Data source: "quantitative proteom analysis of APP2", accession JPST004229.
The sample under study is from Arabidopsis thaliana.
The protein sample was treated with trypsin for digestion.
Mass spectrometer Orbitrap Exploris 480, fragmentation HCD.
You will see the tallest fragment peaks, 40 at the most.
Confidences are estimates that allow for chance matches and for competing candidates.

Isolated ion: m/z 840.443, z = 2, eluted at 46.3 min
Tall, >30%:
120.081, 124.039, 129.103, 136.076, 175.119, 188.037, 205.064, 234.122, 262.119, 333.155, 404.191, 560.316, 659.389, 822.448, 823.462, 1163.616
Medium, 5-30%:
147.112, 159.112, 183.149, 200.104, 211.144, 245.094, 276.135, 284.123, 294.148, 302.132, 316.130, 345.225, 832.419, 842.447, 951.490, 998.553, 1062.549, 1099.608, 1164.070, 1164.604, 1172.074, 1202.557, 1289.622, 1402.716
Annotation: {"y1": 147.112, "y2": 294.148, "y11": 1062.549, "y12": 1163.616, "b2": 262.119, "b3": 333.155, "b4": 404.191, "y1-18": 129.103, "y2-18": 276.135, "y12-64": 1099.608, "b2-17": 245.094, "b3-17": 316.130, "a2": 234.122, "Imm-F": 120.081}
Suggested sequence: NFAAITGVNAGIASVM[Oxidation]K 0.90
Monoisotopic mass: 1678.8712 Da; Share of listed intensity explained: 38%; Bond coverage: 7 of 16; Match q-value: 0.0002; Neutral mass: 1678.871 Da; Order not shown by the fragments: N1-F2, G7-V15
Another precursor seems to contribute: GM[Oxidation]VDSVFQAPM[Oxidation]GTGTHHAVLSSYEYVSQGLR/4 at m/z 839.90, with y1 175.119, b2 205.064, y3 345.225, y5 560.316, y7 822.448, y8 951.490